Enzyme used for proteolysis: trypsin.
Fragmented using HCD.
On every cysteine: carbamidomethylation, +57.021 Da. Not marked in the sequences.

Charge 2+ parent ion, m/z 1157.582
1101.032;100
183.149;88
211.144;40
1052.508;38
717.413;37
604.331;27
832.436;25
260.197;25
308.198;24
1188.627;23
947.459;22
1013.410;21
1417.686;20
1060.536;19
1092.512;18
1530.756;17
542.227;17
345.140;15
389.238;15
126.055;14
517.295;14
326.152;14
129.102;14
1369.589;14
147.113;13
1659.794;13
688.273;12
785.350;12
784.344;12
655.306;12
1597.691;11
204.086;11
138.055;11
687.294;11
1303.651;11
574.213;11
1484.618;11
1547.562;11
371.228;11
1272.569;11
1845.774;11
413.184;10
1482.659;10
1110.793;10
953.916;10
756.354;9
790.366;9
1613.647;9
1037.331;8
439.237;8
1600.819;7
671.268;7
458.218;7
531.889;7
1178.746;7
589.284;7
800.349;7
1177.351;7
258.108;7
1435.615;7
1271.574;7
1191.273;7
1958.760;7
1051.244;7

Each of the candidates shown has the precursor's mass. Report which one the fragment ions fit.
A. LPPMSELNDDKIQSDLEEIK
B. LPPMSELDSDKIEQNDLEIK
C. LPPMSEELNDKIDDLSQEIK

Answer: C
Match counts for b and y ions: 9 for A, 9 for B and 18 for C.

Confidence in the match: 99%
Explained peaks: 129.102 is y1-18 | 147.113 is y1 | 183.149 is a2 | 211.144 is b2 | 258.108 is internal QE | 260.197 is y2 | 308.198 is b3 | 326.152 is internal PPM | 345.140 is internal SQE | 371.228 is y3-18 | 389.238 is y3 | 413.184 is internal PPMS | 439.237 is b4 | 517.295 is y4 | 542.227 is internal PPMSE | 574.213 is internal PMSEE | 604.331 is y5 | 655.306 is b6 | 671.268 is internal PPMSEE | 717.413 is y6 | 756.354 is a7 | 784.344 is b7 | 790.366 is b14-18^2+ | 832.436 is y7 | 947.459 is y8 | 1052.508 is y18^2+ | 1060.536 is y9 | 1092.512 is y19-17^2+ | 1101.032 is y19^2+ | 1188.627 is y10 | 1303.651 is y11